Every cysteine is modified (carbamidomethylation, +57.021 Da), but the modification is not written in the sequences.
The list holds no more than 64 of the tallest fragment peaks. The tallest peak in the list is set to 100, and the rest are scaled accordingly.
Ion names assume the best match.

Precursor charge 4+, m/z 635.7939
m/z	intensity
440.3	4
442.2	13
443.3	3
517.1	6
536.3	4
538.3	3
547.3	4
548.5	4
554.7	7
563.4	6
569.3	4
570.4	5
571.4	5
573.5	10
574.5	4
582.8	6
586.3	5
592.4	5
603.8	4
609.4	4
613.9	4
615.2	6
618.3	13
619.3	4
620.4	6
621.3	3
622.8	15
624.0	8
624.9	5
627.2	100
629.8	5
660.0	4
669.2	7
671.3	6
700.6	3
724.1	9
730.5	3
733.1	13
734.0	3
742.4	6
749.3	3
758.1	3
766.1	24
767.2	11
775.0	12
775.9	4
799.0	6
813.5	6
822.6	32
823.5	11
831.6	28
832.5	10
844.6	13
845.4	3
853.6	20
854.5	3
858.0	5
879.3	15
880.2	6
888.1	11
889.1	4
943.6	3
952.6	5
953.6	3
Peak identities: y4 at 536.3 | y14^2 at 822.6 | b14^2 at 775.0 | b15^2 at 831.6 | b16^2 at 888.1 | y6 or b14-H2O^2 at 766.1
ID: ECSHALQAEDAHQALLETM[+15.9949]QNK (99%)
Modifications: oxidation on M19
Calculated mass: 2539.1431 Da
Share of listed intensity explained: 19%
Cleavages seen: 5 of 21
Stretches of unproven order: E1-A8, E9-A14, E17-T18, M19-K22

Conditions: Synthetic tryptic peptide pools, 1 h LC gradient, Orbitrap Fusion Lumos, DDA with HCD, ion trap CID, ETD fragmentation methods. Experimental condition: run type: standard; material: synthetic tryptic peptide pool. The peptide ions were fragmented by CID. Fragment masses are of low resolution, good to about 0.5 m/z. Sample: chemically synthesised peptides.